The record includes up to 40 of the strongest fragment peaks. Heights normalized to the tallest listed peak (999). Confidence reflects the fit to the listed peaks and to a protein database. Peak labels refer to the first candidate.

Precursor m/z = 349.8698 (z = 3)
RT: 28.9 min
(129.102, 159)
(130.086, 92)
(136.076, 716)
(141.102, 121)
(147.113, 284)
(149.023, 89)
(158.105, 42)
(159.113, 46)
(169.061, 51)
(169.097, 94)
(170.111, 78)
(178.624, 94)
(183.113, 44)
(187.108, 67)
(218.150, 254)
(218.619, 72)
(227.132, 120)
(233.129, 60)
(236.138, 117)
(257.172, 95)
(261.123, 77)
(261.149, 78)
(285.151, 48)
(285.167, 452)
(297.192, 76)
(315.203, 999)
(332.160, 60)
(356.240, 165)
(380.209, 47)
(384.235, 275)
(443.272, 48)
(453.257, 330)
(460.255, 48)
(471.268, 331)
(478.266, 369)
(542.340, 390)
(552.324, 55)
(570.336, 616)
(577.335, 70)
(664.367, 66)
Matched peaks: 315.203 [y3], 136.076 [immonium Y], 570.336 [b5], 285.167 [b2], 542.340 [a5], 478.266 [y4], 471.268 [b4], 453.257 [b4-H2O], 147.113 [y1], 384.235 [b3], 218.150 [y2], 356.240 [a3], 129.102 [y1-H2O], 141.102 [internal-PA-CO], 227.132 [b4-H2O++], 236.138 [b4++], 257.172 [a2], 169.097 [internal-PA], 130.086 [y1-NH3], 261.123 [internal-YP], 297.192 [y3-H2O], 577.335 [y5], 187.108 [internal-VS], 664.367 [y6], 332.160 [internal-YPA], 233.129 [internal-YP-CO], 552.324 [b5-H2O], 443.272 [a4], 460.255 [y4-H2O], 159.113 [internal-VS-CO], 158.105 [y3++]
Sequence: RQVSVYPAK, probability 0.99
Mods: none | Formula: C47H78N14O13 | Theoretical neutral mass: 1046.5873 Da | Bonds covered: 7 of 8 | Protein: Large ribosomal subunit protein bL27 (rpmA, Q88WN3) | Location: 84-92

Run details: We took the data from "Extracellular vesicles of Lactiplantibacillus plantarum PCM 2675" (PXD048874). Digestion enzyme: trypsin. Acquisition instrument: Q Exactive HF.